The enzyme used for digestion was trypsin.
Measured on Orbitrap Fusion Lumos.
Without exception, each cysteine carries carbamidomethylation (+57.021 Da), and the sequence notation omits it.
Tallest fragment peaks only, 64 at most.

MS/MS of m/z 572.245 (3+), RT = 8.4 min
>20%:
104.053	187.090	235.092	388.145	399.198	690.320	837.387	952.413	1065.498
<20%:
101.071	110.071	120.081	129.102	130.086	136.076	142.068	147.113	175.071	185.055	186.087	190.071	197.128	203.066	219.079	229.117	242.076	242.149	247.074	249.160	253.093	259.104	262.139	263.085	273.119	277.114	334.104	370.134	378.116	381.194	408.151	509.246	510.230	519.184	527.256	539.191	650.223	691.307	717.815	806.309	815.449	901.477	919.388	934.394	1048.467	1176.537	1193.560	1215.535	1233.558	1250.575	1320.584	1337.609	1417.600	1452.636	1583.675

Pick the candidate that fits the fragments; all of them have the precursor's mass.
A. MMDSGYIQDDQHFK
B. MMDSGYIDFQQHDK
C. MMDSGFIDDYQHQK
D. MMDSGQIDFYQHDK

Best fit: D

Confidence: 99%
Assignments: imm Q at 101.071, imm M at 104.053, imm H at 110.071, imm F at 120.081, y1-H2O at 129.102, y1-NH3 at 130.086, imm Y at 136.076, y1 at 147.113, int(DS-CO) at 175.071, int(DS-H2O) at 185.055, int(GQ) at 186.087, int(DS) at 203.066, int(MD-CO) at 219.079, int(ID) at 229.117, a2 at 235.092, int(QI) at 242.149, int(MD) at 247.074, int(HD) at 253.093, y2 at 262.139, b2 at 263.085, int(SGQ) at 273.119, int(MDS) at 334.104, b3 at 378.116, int(DSGQ) at 388.145, y3 at 399.198, y4-H2O at 509.246, y4-NH3 at 510.230, y4 at 527.256, b6 at 650.223, y5 at 690.320, y12-H2O++ at 717.815, y6 at 837.387, y7 at 952.413, y8-NH3 at 1048.467, y8 at 1065.498, y9-NH3 at 1176.537, y9 at 1193.560, y10-NH3 at 1233.558, y10 at 1250.575, y11-NH3 at 1320.584, y11 at 1337.609, y12 at 1452.636, y13 at 1583.675